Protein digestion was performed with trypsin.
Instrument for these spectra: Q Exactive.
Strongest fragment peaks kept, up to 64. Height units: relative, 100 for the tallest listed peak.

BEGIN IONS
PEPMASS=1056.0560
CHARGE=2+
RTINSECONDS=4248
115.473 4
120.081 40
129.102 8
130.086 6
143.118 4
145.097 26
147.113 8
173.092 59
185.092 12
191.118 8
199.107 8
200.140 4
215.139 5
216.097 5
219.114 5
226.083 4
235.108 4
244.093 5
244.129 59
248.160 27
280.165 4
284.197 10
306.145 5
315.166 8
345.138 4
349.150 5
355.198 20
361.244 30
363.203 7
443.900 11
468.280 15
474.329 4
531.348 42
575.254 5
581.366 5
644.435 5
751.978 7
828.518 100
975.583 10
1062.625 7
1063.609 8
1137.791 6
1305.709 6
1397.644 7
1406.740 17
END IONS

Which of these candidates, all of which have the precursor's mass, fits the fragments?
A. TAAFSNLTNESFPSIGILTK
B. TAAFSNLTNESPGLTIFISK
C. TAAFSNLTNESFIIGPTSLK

The answer is A. The b and y ion matches total 13 for A, 7 for B and 8 for C.

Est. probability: 0.99
Fragment ions: y1 at 147.113, y2 at 248.160, y3 at 361.244, y4 at 474.329, y5 at 531.348, y6 at 644.435, y8 at 828.518, y9 at 975.583, y10 at 1062.625, y12 at 1305.709, y13 at 1406.740, b2 at 173.092, b3 at 244.129, y1-H2O at 129.102, y1-NH3 at 130.086, b6-NH3 at 575.254, a2 at 145.097, internal PS at 185.092, internal AF-CO at 191.118, internal LT at 215.139, internal TN at 216.097, internal AF at 219.114, internal NE-H2O at 226.083, internal FS at 235.108, internal NE at 244.093, internal IGI at 284.197, internal AFS at 306.145, internal SNL at 315.166, internal TNE at 345.138, internal FSN at 349.150, internal PSIG at 355.198, internal PSIGI at 468.280, internal PSIGIL at 581.366, imm(F) at 120.081